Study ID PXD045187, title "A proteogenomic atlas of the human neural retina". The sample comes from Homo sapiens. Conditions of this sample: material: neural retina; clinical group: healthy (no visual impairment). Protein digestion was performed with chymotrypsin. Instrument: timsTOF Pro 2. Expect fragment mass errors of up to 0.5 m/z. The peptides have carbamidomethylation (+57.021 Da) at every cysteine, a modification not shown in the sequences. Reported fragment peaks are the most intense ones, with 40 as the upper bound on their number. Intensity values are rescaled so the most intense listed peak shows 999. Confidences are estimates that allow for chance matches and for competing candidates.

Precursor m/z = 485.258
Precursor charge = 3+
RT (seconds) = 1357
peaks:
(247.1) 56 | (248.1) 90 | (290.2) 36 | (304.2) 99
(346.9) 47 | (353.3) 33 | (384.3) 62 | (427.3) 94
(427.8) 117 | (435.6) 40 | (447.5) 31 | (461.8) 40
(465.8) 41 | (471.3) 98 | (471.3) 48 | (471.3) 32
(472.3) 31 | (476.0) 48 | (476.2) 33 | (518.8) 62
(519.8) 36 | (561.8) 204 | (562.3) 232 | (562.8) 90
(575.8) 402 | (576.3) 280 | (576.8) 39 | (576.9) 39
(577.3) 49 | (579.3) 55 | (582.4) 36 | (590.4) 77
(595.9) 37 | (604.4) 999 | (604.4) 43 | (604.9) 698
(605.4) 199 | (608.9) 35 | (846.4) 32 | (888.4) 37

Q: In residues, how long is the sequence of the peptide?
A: It contains 14 residues.

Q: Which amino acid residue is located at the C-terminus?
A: Residue: leucine or isoleucine (L/I).

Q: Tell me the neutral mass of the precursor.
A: It comes to 1452.752 Da, via (m/z − 1.00728) × 3.

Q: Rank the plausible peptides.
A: VFSGKSERSSSGLL - 0.99

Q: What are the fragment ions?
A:
| m/z | ion |
|---|---|
| 476.0 | y(5) |
| 604.4 | y(12)²⁺ |
| 576.3 | b(11)²⁺ |
| 604.9 | b(12)²⁺ |

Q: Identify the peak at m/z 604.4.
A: m/z 604.4 = y(12)²⁺; the last 12 residues (SGKSERSSSGLL), charge 2+.

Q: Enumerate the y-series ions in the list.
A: y5 and y12.